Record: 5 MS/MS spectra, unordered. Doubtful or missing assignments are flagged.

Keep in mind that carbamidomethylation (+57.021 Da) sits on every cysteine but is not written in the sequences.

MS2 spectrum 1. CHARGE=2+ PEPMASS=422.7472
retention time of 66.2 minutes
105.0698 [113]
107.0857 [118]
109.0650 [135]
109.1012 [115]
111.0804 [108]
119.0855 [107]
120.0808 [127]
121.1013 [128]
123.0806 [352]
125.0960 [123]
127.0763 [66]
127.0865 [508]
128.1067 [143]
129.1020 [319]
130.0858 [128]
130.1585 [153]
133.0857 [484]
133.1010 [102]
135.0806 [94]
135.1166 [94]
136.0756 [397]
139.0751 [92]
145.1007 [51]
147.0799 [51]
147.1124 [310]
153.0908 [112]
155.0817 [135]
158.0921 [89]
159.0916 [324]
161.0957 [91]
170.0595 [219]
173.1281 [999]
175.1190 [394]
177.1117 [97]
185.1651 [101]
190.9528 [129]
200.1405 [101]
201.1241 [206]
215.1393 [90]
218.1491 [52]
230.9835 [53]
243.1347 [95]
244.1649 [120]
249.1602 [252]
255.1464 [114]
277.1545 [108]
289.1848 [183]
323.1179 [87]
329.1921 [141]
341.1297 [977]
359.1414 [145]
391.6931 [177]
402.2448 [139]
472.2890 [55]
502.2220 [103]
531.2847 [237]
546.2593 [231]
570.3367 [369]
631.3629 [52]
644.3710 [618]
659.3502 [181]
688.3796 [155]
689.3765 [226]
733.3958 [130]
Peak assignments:
- 175.1190: y1 +R
- 402.2448: y3 +NL
- 531.2847: y4 +E
- 644.3710: y5 +L
- 201.1241: b2 +SI
- 158.0921: y1-NH3
- 173.1281: a2
Peptide: SILENLR (toss-up)

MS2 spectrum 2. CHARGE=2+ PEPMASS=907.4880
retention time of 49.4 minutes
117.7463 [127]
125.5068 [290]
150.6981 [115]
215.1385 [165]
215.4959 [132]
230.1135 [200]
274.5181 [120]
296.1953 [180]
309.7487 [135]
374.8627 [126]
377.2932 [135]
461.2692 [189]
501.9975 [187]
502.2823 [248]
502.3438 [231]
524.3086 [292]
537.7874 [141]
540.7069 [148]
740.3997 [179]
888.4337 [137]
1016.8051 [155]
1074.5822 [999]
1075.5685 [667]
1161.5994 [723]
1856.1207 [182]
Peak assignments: no assignments
Peptide: unassigned

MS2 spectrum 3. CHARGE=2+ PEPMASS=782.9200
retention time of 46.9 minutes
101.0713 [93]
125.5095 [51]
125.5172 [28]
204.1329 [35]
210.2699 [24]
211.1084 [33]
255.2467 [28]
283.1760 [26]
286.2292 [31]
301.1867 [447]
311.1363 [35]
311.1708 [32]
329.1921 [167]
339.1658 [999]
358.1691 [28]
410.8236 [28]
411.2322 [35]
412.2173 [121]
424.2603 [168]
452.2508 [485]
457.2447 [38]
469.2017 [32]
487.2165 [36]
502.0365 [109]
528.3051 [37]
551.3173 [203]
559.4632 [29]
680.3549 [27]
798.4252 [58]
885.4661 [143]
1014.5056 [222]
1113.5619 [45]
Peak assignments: no assignments
Peptide: no confident match

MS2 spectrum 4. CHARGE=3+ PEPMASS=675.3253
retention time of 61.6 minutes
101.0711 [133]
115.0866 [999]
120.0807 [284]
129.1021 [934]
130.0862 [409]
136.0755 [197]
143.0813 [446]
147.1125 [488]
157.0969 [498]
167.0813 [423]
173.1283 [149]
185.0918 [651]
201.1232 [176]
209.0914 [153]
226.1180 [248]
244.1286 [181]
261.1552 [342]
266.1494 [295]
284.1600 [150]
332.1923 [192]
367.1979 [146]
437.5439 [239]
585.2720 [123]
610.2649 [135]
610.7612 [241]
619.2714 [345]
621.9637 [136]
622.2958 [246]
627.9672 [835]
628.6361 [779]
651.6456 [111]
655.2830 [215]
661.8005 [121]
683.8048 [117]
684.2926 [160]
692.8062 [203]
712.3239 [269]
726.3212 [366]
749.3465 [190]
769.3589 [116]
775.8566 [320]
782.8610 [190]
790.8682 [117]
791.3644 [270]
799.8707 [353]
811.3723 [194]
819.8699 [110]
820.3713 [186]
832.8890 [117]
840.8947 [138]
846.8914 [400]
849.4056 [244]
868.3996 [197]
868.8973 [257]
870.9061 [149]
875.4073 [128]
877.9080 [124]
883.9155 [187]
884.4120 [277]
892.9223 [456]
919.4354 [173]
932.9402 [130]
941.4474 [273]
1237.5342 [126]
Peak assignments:
- 147.1125: y1 +K
- 261.1552: y2 +N
- 332.1923: y3 +A
- 1237.5342: y11
- 619.2714: y11^2
- 692.8062: y12^2 +F
- 749.3465: y13^2 +L
- 799.8707: y14^2 +T
- 849.4056: y15^2 +V
- 892.9223: y16^2 +S
- 941.4474: y17^2 +P
- 627.9672: y17^3
- 651.6456: y18^3 +A
- 143.0813: b2 +AA
- 129.1021: y1-H2O
- 130.0862: y1-NH3
- 244.1286: y2-NH3
- 610.2649: y11-H2O^2
- 610.7612: y11-NH3^2
- 683.8048: y12-H2O^2
- 684.2926: y12-NH3^2
- 790.8682: y14-H2O^2
- 791.3644: y14-NH3^2
- 840.8947: y15-NH3^2
- 883.9155: y16-H2O^2
- 884.4120: y16-NH3^2
- 932.9402: y17-NH3^2
- 115.0866: a2
- 157.0969: internal-PS-CO
- 167.0813: internal-PS-H2O
- 173.1283: internal-VT-CO
- 185.0918: internal-PS
- 201.1232: internal-VT
- 266.1494: internal-PSV-H2O
- 284.1600: internal-PSV
- 101.0711: immonium Q
- 120.0807: immonium F
Peptide: AAPSVTLFPPSSEELQANK with a calcium ion in place of two protons (+37.947 Da) (unlocalised) (very likely)

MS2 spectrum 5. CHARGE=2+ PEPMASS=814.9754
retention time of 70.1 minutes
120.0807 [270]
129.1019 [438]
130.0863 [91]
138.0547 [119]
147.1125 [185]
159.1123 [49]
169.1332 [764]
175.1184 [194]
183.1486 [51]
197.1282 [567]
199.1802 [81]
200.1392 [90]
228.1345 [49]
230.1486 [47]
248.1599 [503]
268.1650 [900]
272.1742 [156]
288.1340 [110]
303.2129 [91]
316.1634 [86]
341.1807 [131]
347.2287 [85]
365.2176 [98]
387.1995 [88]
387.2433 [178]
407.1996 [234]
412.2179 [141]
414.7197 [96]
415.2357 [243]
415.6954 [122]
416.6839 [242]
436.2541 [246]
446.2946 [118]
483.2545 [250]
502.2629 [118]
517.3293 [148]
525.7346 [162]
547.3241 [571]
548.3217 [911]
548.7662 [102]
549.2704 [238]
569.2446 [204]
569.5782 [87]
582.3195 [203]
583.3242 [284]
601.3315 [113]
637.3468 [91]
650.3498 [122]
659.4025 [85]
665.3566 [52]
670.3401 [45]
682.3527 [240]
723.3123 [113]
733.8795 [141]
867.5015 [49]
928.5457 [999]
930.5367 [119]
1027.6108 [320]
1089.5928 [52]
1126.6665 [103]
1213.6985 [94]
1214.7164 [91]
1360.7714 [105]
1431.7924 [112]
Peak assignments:
- 147.1125: y1 +K
- 347.2287: y3 +SL
- 446.2946: y4 +V
- 517.3293: y5 +A
- 659.4025: y7 +AA
- 928.5457: y10 +PTA
- 1027.6108: y11 +V
- 1126.6665: y12 +V
- 1213.6985: y13 +S
- 1360.7714: y14 +F
- 1431.7924: y15 +A
- 197.1282: b2 +PV
- 268.1650: b3 +A
- 415.2357: b4 +F
- 502.2629: b5 +S
- 601.3315: b6 +V
- 129.1019: y1-H2O
- 130.0863: y1-NH3
- 583.3242: b6-H2O
- 169.1332: a2
- 341.1807: internal-PTAA
- 412.2179: internal-PTAAA
- 483.2545: internal-PTAAAA
- 120.0807: immonium F
Peptide: PVAFSVVPTAAAAVSLK at M+1 (very likely)

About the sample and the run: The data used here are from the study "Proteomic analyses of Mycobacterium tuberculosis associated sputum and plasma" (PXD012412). Species listed for the study: Mycobacterium tuberculosis and Homo sapiens. Proteomic survey of sputum and blood plasma from people with active tuberculosis, latent tuberculosis and healthy individuals, aiming to find biomarkers that distinguish infection outcomes. For digestion, trypsin was used. Instrument: Q Exactive, HCD.